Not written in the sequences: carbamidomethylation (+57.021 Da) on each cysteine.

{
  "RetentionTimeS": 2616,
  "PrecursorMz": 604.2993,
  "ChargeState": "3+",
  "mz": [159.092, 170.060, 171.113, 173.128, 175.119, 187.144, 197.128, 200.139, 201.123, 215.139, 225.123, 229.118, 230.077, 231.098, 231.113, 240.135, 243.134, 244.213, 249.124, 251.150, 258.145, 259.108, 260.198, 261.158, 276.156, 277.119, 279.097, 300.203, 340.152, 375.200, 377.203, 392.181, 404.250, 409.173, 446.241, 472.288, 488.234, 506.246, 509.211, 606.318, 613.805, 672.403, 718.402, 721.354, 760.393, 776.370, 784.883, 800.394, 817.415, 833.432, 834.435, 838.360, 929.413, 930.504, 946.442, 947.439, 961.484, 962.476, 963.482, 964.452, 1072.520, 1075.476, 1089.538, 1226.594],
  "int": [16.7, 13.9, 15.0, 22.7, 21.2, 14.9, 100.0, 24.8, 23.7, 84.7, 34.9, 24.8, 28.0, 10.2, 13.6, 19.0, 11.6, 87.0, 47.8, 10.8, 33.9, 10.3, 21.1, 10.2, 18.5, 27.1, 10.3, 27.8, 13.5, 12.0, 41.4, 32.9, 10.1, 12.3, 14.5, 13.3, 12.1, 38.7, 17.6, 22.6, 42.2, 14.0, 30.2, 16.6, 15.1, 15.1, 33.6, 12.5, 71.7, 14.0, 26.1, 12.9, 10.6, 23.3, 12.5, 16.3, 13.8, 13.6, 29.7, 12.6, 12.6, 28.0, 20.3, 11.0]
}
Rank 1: ELDNIHQNEIVETEK (confidence 0.99)
Modified residues: none; Formula: C76H123N21O30; Error: +0.9 ppm; Share of listed intensity explained: 35%; Backbone bonds with an ion: 9 of 14; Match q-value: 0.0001; Observed mass: 1809.876 Da
Fragment annotation:
| m/z | ion |
|---|---|
| 215.139 | a2 |
| 225.123 | b2-H2O |
| 243.134 | b2 |
| 258.145 | y2-H2O |
| 276.156 | y2 |
| 340.152 | b3-H2O |
| 377.203 | y3 |
| 488.234 | y4-H2O |
| 506.246 | y4 |
| 509.211 | int. HQNE |
| 613.805 | y10(2+) |
| 718.402 | y6 |
| 776.370 | y13-NH3(2+) |
| 784.883 | y13(2+) |
| 946.442 | b8-H2O |
| 961.484 | y8 |
| 964.452 | b8 |
| 1072.520 | y9-NH3 |
| 1075.476 | b9-H2O |
| 1089.538 | y9 |
| 1226.594 | y10 |

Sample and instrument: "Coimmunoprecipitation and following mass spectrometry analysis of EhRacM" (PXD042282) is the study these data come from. Organism of origin: Entamoeba histolytica HM-1:IMSS. The digesting enzyme was trypsin. The mass spectrometer used for acquisition was Orbitrap Fusion Lumos.